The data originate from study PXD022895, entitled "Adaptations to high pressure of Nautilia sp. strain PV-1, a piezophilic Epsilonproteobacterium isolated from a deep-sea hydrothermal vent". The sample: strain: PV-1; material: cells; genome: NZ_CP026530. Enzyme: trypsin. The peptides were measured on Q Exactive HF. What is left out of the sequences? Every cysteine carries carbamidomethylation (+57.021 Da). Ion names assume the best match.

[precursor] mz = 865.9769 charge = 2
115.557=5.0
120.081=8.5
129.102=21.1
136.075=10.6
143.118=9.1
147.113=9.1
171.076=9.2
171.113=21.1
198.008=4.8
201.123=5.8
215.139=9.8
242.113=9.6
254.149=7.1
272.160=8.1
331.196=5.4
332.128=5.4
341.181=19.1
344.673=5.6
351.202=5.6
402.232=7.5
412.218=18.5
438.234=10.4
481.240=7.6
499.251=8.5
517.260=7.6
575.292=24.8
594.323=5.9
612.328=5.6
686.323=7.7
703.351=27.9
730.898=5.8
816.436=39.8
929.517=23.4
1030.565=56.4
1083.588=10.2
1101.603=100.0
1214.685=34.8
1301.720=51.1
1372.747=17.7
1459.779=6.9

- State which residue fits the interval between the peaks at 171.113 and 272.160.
  Observed 101.047, residue mass 101.048, matched to threonine (T).

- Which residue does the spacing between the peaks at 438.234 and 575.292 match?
  For a gap of 137.058, the match is histidine (H), with residue mass 137.059.

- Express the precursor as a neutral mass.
  First m/z − 1.00728, then × 2: 1729.939 Da.

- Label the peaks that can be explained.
  120.081 imm. F; 129.102 y1-H2O+; 143.118 a2+; 147.113 y1+; 171.113 b2+; 201.123 internal SI; 215.139 internal IT; 254.149 b3-H2O+; 272.160 b3+; 341.181 b4-H2O+; 351.202 y3+; 412.218 b5-H2O+; 438.234 y4+; 499.251 b6-H2O+; 517.260 b6+; 575.292 y5+; 612.328 b7-H2O+; 686.323 y6-NH3+; 703.351 y6+; 816.436 y7+; 929.517 y8+; 1030.565 y9+; 1083.588 y10-H2O+; 1101.603 y10+; 1214.685 y11+; 1301.720 y12+; 1372.747 y13+; 1459.779 y14+

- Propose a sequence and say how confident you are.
  GITSASIATLLQHSGFK, 99%

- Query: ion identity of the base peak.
  Identity of m/z 1101.603: y10+ - the last 10 residues (ATLLQHSGFK), charge 1+.

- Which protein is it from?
  CTP synthase (pyrG, B9L7R9, Nautilia profundicola), residues 18 to 34.

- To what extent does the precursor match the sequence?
  The mass error is +1.7 ppm, as the calculated m/z is 865.9754.